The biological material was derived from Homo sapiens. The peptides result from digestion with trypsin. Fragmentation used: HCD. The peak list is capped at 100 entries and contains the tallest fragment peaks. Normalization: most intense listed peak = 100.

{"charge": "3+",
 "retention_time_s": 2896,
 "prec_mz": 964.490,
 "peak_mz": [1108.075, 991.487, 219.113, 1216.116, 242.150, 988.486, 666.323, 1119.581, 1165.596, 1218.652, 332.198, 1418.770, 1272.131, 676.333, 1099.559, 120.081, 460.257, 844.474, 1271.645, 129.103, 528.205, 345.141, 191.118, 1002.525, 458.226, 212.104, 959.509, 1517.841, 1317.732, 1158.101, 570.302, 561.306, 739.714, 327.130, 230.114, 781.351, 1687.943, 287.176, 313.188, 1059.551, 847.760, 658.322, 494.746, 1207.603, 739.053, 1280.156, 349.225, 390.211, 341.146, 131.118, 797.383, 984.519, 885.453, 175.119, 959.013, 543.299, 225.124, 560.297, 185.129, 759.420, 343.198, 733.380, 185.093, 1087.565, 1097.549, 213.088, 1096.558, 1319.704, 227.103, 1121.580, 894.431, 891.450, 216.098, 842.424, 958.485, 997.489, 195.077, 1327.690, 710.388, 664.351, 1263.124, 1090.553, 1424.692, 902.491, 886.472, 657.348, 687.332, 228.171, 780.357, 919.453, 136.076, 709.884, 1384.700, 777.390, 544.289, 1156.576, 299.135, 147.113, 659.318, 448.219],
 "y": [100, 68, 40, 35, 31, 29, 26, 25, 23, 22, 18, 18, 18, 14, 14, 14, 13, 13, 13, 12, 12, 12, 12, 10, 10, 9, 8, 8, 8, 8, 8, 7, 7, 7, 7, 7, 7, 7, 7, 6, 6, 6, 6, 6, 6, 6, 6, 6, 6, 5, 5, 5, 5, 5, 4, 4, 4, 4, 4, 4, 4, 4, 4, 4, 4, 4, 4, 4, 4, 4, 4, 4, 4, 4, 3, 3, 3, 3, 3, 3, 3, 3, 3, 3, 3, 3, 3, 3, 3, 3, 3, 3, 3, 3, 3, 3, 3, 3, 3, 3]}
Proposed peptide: FAIQTDPNSNDGLVTVVKPIDFETNR at M+1 [fairly confident, 90%]
Modifications: none; Elemental formula: C127H200N34O43; Calculated monoisotopic mass: 2889.4509 Da; Intensity explained: 73%; Protein match: Cadherin-2 (CDH2, P19022); Protein's organism: Homo sapiens; Observed mass: 2890.448 Da (M+1 peak); Order not shown by the fragments: F1-A2, N10-D11, G12-L13, F22-E23, T24-N25
Ions assigned: y1 = 175.119, y3 = 390.211, y5 = 666.323, y6 = 781.351, y7 = 894.431, y8 = 991.487, y9 = 1119.581, y9++ = 560.297, y10 = 1218.652, y11 = 1317.732, y12 = 1418.770, y12++ = 709.884, y13 = 1517.841, y13++ = 759.420, y15 = 1687.943, y15++ = 844.474, y17++ = 959.013, y18++ = 1002.525, y19++ = 1059.551, y20++ = 1108.075, y21++ = 1165.596, y22++ = 1216.116, b2 = 219.113, b3 = 332.198, b4 = 460.257, b5 = 561.306, b6 = 676.333, y20-NH3++ = 1099.559, y21-H2O++ = 1156.576, y22-NH3++ = 1207.603, y24-H2O++ = 1327.690, b5-H2O = 543.299, b6-H2O = 658.322, a2 = 191.118, precursor-NH3+++ = 958.485, int. DP-CO = 185.093, int. AI = 185.129, int. PN = 212.104, int. DP = 213.088, int. TN = 216.098, int. VK = 228.171, int. QT = 230.114, int. IQ = 242.150, int. PNS = 299.135, int. AIQ = 313.188, int. DPN = 327.130, int. IQT = 343.198, int. QTD = 345.141, int. IQTD = 458.226, int. PNSND = 528.205, immonium F = 120.081, y12++ isotope = 710.388, y17++ isotope = 959.509